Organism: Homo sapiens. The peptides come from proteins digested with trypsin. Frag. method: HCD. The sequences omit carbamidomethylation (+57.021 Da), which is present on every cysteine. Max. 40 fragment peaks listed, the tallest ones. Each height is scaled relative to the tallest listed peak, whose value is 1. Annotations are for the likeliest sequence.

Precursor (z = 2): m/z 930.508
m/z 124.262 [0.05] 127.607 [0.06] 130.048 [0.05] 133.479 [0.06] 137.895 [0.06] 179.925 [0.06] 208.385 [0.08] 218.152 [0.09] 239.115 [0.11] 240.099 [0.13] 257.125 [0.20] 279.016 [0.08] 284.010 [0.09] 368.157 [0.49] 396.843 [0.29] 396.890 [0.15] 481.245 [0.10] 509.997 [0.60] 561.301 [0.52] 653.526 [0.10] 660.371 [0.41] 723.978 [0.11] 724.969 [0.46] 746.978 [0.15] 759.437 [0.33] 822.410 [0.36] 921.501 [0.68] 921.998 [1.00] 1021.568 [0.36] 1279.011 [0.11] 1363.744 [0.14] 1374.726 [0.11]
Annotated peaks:
  921.998 prec-NH3++
  921.501 prec-H2O++
  561.301 y_5
  368.157 b_3-NH3
  660.371 y_6
  822.410 b_7-NH3
  1021.568 y_9
  759.437 y_7
  257.125 b_2
  240.099 b_2-NH3
  239.115 b_2-H2O
  481.245 b_4-NH3
  218.152 y_2
Proposed sequence: QQQLNNLVYVVTNQAK
Confidence in the match: very likely, 90%
Modified residues: none
Elemental formula: C81H134N24O26
Backbone bonds with an ion: 6 of 15
Protein match: Glutathione S-transferase C-terminal domain-containing protein (GSTCD, Q8NEC7)
Species: Homo sapiens
Residues whose order the peaks leave open: Q3-L7, V8-Y9, T12-Q14, A15-K16